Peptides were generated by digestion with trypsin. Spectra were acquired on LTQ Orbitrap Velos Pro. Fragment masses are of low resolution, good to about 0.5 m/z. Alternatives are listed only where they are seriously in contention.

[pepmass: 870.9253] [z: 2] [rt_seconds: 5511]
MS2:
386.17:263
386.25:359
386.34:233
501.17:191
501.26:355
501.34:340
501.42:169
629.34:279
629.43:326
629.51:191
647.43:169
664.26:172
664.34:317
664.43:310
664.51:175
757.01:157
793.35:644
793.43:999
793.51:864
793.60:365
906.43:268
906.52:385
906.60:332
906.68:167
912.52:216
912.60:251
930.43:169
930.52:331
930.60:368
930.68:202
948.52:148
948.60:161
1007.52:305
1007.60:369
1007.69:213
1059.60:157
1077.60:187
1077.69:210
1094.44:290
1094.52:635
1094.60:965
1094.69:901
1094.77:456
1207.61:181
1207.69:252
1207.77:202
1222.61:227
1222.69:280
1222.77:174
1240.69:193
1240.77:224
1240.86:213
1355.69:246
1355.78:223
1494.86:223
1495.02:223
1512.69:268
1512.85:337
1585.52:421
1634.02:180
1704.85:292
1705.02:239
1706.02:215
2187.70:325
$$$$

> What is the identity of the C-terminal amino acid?
Arginine, R.

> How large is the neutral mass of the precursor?
Multiplying (m/z − 1.00728) by 2 gives a neutral mass of 1739.836 Da.

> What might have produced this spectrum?
#1 DIFGTISTIEYDPNR - confident, 99%

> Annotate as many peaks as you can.
386.25 = y3; 501.26 = y4; 629.43 = b6-H2O; 647.43 = b6; 664.34 = y5; 757.01 = y13++; 793.43 = y6; 906.52 = y7; 930.60 = b9-H2O; 948.60 = b9; 1007.60 = y8; 1059.60 = b10-H2O; 1077.69 = b10; 1094.60 = y9; 1207.69 = y10; 1222.69 = b11-H2O; 1240.77 = b11; 1355.69 = b12; 1494.86 = y13-H2O; 1512.85 = y13

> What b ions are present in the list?
b6, b9, b10, b11 and b12.

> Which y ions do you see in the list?
y3, y4, y5, y6, y7, y8, y9, y10 and y13.

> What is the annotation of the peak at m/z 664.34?
m/z 664.34 is y5: the last 5 residues (YDPNR), charge 1+.